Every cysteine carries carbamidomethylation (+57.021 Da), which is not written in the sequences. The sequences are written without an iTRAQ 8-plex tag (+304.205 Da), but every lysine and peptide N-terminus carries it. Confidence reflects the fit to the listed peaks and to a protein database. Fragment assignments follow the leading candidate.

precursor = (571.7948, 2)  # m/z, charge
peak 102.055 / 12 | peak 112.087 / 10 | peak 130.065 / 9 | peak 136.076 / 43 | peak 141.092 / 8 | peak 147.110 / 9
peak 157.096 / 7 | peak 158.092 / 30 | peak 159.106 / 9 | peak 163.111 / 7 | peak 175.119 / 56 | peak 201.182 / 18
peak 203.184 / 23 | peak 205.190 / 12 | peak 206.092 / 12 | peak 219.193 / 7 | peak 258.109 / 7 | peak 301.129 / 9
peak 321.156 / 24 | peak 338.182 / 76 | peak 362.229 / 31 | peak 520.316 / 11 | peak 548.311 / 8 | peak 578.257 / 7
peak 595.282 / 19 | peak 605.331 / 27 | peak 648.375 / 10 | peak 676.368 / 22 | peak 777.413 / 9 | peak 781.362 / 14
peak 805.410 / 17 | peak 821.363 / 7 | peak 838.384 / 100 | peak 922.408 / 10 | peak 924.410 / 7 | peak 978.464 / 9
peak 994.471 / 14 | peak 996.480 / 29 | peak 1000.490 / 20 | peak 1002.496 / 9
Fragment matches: 175.119 y1 +R | 338.182 y2 +Y | 595.282 y5 +GAE | 781.362 y6 +W | 362.229 b1 +G | 548.311 b2 +W | 605.331 b3 +G | 676.368 b4 +A | 805.410 b5 +E | 158.092 y1-NH3 | 321.156 y2-NH3 | 578.257 y5-NH3 | 520.316 a2 | 648.375 a4 | 777.413 a5 | 258.109 internal-GAE | 102.055 imm(E) | 112.087 imm(R-NH3) | 136.076 imm(Y)
Peptide: GWGAEYR (prob. 99%)
Modified residues: only the fixed ones | Monoisotopic mass: 1141.5823 Da | Backbone bonds with an ion: 6 of 6 | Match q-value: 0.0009 | Precursor neutral mass: 1141.575 Da

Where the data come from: The sample is from Capra hircus. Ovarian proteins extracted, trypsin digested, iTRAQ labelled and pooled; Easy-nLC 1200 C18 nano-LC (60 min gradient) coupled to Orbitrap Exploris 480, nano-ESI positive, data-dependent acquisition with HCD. The sample: strain: Anhui white goat; material: ovary; itraq mix: prepubertal and pubertal ovaries. Protease: trypsin.